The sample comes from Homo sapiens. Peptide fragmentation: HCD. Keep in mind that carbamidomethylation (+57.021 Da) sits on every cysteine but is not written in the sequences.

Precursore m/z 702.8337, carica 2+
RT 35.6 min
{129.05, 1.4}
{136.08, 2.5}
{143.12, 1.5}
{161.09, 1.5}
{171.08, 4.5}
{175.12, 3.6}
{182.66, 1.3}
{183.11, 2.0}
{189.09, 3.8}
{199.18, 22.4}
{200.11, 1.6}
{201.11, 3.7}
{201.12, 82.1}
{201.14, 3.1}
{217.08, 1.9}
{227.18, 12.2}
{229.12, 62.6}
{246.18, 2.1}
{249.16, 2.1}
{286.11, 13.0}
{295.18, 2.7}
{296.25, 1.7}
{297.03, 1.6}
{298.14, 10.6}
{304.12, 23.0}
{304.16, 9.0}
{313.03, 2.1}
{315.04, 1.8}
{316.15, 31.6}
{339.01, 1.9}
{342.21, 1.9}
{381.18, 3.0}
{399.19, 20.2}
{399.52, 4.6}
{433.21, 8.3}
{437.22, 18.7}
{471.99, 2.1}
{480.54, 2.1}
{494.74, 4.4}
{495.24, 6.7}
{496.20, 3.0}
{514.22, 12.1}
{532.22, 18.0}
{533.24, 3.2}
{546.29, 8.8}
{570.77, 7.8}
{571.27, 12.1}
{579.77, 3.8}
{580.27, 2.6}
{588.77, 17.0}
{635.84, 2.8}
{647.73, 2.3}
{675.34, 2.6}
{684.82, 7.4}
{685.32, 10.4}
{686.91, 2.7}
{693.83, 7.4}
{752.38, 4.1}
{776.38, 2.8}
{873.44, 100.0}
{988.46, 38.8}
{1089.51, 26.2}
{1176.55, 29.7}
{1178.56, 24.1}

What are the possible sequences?
* DLSTDPTELEER (confidence 99%)

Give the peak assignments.
175.12 y1, 304.16 y2, 433.21 y3, 546.29 y4, 675.34 y5, 776.38 y6, 873.44 y7, 437.22 y7++, 988.46 y8, 494.74 y8++, 1089.51 y9, 1176.55 y10, 588.77 y10++, 229.12 b2, 316.15 b3, 532.22 b5, 579.77 y10-H2O++, 580.27 y10-NH3++, 298.14 b3-H2O, 399.19 b4-H2O, 514.22 b5-H2O, 201.12 a2, 693.83 p-H2O++, 161.09 int. ST-CO, 171.08 int. ST-H2O, 189.09 int. ST, 217.08 int. TD, 286.11 int. STD-H2O, 304.12 int. STD

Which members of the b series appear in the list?
b2, b3 and b5.

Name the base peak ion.
The ion y7 gives the peak at m/z 873.44; it corresponds to the last 7 residues (PTELEER), charge 1+.